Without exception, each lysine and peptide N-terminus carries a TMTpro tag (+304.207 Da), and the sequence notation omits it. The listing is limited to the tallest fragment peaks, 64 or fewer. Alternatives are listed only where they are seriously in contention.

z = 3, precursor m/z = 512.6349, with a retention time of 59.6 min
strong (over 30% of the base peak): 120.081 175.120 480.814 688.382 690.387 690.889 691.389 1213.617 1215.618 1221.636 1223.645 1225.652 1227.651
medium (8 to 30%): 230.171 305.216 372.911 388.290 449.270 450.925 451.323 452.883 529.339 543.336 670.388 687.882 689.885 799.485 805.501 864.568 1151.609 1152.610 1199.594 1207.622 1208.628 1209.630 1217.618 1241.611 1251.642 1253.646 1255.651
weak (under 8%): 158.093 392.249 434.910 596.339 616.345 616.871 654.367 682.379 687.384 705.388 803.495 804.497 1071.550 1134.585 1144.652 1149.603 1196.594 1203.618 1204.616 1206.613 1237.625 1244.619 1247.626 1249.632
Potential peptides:
* SGFGKFER, 0.99
Molecular formula: C58[13C]14H112N14[15N]4O18; Precursor error: +4.9 ppm; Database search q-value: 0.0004; Precursor neutral mass: 1534.883 Da
Peak annotations: 175.120 = y1, 1144.652 = y7, 392.249 = b1, 449.270 = b2, 596.339 = b3, 543.336 = b5++, 616.871 = b6++, 158.093 = y1-NH3, 120.081 = Imm-F, 305.216 = intact tag

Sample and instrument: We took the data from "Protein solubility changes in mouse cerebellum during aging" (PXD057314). Taxonomy: Mus musculus. Recorded for this sample: run type: fraction series; material: cerebellum; fraction: 20. Enzyme: trypsin. Run on Orbitrap Exploris 480, fragmented with HCD.